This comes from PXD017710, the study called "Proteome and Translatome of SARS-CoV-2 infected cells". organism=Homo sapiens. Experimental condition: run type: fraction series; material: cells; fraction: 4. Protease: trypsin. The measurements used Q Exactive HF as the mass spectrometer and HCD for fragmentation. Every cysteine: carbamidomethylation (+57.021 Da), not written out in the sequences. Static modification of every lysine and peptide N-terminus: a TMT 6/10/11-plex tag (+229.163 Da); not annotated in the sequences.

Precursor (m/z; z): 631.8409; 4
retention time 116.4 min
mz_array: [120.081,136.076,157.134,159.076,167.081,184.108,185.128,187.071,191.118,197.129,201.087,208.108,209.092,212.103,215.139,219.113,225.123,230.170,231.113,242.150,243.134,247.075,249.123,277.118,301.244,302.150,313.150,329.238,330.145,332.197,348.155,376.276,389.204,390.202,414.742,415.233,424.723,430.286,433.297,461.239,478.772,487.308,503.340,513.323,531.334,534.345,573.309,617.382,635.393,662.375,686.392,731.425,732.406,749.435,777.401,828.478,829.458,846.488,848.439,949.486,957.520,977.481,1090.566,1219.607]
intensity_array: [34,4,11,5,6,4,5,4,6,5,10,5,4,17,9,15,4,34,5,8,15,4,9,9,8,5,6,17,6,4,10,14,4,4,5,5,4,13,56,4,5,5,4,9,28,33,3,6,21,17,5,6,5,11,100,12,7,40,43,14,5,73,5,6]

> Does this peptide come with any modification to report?
No, none.

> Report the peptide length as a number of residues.
Number of residues: 19.

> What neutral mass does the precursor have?
The calculation (m/z − 1.00728) × 4 returns 2523.334 Da.

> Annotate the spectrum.
120.081 -> immonium F, 157.134 -> internal AI-CO, 159.076 -> internal TG, 184.108 -> internal PN-CO, 185.128 -> internal AI, 187.071 -> internal DA, 191.118 -> internal FA-CO, 201.087 -> internal AE, 212.103 -> internal PN, 215.139 -> internal EL-CO, 219.113 -> internal FA, 225.123 -> internal EL-H2O, 230.170 -> cleaved tag, 242.150 -> internal IQ, 243.134 -> internal EL, 247.075 -> internal MD, 249.123 -> internal EF-CO, 277.118 -> internal EF, 301.244 -> a1, 313.150 -> internal PNT, 329.238 -> b1, 330.145 -> internal EFA-H2O, 332.197 -> internal FAI, 348.155 -> internal EFA, 376.276 -> y1, 390.202 -> internal LEF, 414.742 -> y6-H2O^2, 415.233 -> y6-NH3^2, 430.286 -> b2, 433.297 -> y2, 461.239 -> internal LEFA, 478.772 -> y7-H2O^2, 503.340 -> a3, 513.323 -> b3-H2O, 531.334 -> b3, 534.345 -> y3, 617.382 -> y4-H2O, 635.393 -> y4, 662.375 -> b4, 731.425 -> y5-H2O, 732.406 -> y5-NH3, 749.435 -> y5, 777.401 -> b5, 828.478 -> y6-H2O, 829.458 -> y6-NH3, 846.488 -> y6, 848.439 -> b6, 949.486 -> a7, 957.520 -> y7-NH3, 977.481 -> b7, 1090.566 -> b8, 1219.607 -> b9

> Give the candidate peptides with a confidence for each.
VTTMDAELEFAIQPNTTGK
Match probability: 99%
Runners-up: -

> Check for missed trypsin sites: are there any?
No missed cleavages.

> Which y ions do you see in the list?
y1, y2, y3, y4, y5 and y6.

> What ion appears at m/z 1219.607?
The signal at m/z 1219.607 is annotated b9: the first 9 residues (VTTMDAELE), charge 1+.

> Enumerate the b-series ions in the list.
b1, b2, b3, b4, b5, b6, b7, b8 and b9.